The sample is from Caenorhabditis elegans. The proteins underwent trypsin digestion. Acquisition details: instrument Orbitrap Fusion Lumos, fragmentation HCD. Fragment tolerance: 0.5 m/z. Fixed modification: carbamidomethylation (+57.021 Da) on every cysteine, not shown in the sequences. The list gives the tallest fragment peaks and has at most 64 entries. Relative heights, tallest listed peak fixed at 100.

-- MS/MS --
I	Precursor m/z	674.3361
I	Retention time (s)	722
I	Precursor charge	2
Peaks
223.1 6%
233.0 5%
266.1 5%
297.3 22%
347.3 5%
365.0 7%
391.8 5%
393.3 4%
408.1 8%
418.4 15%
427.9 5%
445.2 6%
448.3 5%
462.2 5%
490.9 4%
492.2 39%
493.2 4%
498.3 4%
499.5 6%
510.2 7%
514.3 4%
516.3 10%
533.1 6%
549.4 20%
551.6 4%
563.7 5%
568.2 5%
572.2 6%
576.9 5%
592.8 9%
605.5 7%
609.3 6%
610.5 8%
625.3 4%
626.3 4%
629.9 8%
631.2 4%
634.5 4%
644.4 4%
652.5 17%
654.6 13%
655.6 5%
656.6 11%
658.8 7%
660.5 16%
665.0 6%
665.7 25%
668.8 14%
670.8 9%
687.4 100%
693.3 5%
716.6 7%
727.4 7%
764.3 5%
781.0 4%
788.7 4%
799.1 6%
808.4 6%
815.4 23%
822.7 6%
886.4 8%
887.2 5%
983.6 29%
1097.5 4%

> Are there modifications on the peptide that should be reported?
No, there is none to report.

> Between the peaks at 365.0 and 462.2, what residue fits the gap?
The interval measures 97.2 and matches proline (P), residue mass 97.1.

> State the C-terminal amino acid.
R, arginine.

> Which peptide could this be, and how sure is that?
  YSNPAKPGDTAAR, 0.99

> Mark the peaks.
418.4 [y4]; 687.4 [y7]; 886.4 [y9]; 983.6 [y10]; 492.2 [y10++]; 1097.5 [y11]; 549.4 [y11++]; 592.8 [y12++]; 365.0 [b3]; 462.2 [b4]; 572.2 [y6-H2O]; 233.0 [b2-H2O]; 445.2 [b4-NH3]; 644.4 [b6-NH3]; 223.1 [a2]; 408.1 [y8++ or b8++]; 815.4 [y8 or b8]; 887.2 [y9 iso1]

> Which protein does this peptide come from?
Cytochrome c oxidase subunit 4 (CELE_F36A2.7, P90860), residues 58 to 70.

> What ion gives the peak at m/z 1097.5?
Ion y11 is the peak at m/z 1097.5: the last 11 residues (NPAKPGDTAAR), charge 1+.

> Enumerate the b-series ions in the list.
b3 and b4.